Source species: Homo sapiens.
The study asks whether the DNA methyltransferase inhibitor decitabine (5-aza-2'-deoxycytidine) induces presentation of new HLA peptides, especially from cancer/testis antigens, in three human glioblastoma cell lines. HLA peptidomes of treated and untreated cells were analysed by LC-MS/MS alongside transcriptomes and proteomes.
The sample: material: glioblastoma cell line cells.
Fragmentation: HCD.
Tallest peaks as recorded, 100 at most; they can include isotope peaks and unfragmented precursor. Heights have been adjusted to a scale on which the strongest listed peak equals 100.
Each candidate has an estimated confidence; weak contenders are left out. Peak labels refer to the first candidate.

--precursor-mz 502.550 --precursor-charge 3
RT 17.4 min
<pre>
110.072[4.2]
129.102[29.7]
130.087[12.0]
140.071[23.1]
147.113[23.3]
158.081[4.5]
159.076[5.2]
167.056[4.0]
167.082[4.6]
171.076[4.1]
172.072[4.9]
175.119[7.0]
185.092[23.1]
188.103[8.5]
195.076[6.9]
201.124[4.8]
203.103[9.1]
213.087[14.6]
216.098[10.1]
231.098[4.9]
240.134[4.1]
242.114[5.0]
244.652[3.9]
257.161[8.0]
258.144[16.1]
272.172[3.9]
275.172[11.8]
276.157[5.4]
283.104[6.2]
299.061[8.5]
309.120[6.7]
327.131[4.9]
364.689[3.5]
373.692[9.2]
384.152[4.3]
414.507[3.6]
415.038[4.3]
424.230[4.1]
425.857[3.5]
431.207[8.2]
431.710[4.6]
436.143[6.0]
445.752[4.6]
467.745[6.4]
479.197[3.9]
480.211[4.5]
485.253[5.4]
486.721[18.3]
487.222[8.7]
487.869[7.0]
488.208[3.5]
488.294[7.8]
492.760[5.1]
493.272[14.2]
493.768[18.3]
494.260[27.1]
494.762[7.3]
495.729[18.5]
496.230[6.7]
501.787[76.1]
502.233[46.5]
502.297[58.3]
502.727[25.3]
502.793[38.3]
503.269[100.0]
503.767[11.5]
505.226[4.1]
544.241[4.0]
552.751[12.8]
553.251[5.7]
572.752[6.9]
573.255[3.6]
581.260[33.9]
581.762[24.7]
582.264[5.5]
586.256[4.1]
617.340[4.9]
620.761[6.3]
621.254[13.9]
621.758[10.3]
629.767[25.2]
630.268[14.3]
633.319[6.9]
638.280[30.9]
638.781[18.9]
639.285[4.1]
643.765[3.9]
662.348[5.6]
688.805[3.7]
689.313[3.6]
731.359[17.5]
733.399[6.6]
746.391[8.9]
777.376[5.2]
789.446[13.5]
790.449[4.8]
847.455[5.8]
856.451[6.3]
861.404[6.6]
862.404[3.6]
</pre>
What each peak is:
ion	m/z
y(1)-H2O	129.102
y(1)-NH3	130.087
y(1)	147.113
internal NG	172.072
internal TN-CO	188.103
a(2)	203.103
b(2)-H2O	213.087
internal TN	216.098
b(2)	231.098
y(4)^2	244.652
y(2)-H2O	257.161
y(2)-NH3	258.144
y(2)	275.172
b(3)-H2O	327.131
y(6)-H2O^2	364.689
y(6)^2	373.692
b(4)-H2O	384.152
y(11)^3	425.857
y(7)^2	431.207
y(7)^2 13C	431.710
y(8)-H2O^2	486.721
y(8)-H2O^2 13C	487.222
y(4)	488.294
y(8)^2	495.729
y(8)^2 13C	496.230
y(9)-NH3^2	544.241
y(9)^2	552.751
y(9)^2 13C	553.251
y(10)-NH3^2	572.752
y(10)-NH3^2 13C	573.255
y(10)^2	581.260
y(10)^2 13C	581.762
y(10)^2 13C2	582.264
y(5)	617.340
y(11)-NH3^2	629.767
y(11)-NH3^2 13C	630.268
y(11)^2	638.280
y(11)^2 13C	638.781
y(11)^2 13C2	639.285
y(12)^2	688.805
y(12)^2 13C	689.313
y(7)	861.404
y(7) 13C	862.404
Suggested sequence: ETNGNEDEEGRQK (0.90)
Calculated monoisotopic mass: 1504.6390 Da | Intensity explained: 39% | Bond coverage: 11 of 12 | Neutral mass: 1504.628 Da | Order not shown by the fragments: G10-R11